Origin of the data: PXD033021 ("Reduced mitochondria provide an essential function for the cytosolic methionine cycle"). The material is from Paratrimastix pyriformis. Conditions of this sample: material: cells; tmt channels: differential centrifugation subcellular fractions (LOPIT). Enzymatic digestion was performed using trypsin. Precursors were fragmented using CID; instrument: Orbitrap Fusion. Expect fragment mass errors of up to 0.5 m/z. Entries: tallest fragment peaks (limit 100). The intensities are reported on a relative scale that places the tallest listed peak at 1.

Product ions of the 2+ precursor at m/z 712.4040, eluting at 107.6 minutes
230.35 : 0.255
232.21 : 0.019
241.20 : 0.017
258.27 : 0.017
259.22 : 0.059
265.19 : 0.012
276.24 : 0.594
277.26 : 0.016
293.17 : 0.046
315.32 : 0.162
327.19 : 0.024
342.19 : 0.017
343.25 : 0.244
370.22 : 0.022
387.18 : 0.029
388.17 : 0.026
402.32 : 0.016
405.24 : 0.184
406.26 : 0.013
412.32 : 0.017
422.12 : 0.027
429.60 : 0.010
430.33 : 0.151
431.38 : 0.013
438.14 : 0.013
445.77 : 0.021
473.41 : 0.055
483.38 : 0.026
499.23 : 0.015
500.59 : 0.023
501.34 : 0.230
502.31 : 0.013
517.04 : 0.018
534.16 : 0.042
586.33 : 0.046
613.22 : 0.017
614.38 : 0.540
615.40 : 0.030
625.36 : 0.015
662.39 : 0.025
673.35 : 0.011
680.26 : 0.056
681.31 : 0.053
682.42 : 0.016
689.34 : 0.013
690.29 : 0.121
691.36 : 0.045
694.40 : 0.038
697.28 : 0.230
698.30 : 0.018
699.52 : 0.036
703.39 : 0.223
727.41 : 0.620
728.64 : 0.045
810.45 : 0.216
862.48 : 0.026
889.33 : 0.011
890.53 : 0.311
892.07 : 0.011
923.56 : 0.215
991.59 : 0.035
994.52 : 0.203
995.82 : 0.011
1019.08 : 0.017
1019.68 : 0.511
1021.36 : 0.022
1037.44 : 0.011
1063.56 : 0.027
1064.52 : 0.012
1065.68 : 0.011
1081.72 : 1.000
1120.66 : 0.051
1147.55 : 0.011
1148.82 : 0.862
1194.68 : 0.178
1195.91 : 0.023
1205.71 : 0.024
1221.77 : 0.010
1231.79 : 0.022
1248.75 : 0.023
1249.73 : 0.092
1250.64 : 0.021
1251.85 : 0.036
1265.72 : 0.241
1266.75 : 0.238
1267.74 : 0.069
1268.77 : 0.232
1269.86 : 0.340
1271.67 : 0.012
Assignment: [TMT6plex]-ISALIYEETR
Assignment confidence: 99%
Not ruled out: none close
PTMs: a TMT 6/10/11-plex tag on the N-terminus | Molecular formula: C61[13C]4H107N14[15N]O20 | Mass error: +0.9 ppm | Cleavages seen: 9 of 9 | Source protein: Histone H4 (PAPYR_1215, A0ABQ8UHJ3) | Organism: Paratrimastix pyriformis | Order not fixed by the main ion series: none
Peak assignments:
| m/z | ion |
|---|---|
| 259.22 | y2-NH3 |
| 276.24 | y2 |
| 315.32 | a1 |
| 343.25 | b1 |
| 387.18 | y3-H2O |
| 405.24 | y3 |
| 406.26 | y3 isotope |
| 430.33 | b2 |
| 431.38 | b2 isotope |
| 473.41 | a3 |
| 483.38 | b3-H2O |
| 501.34 | b3 |
| 502.31 | b3 isotope |
| 534.16 | y4 |
| 614.38 | b4 |
| 615.40 | b4 isotope |
| 680.26 | y5-NH3 |
| 697.28 | y5 |
| 698.30 | y5 isotope |
| 699.52 | a5 |
| 703.39 | precursor-H2O++ |
| 727.41 | b5 |
| 810.45 | y6 |
| 890.53 | b6 |
| 923.56 | y7 |
| 991.59 | a7 |
| 994.52 | y8 |
| 1019.68 | b7 |
| 1063.56 | y9-H2O |
| 1081.72 | y9 |
| 1120.66 | a8 |
| 1148.82 | b8 |
| 1231.79 | b9-H2O |
| 1249.73 | b9 |
| 1250.64 | b9 isotope |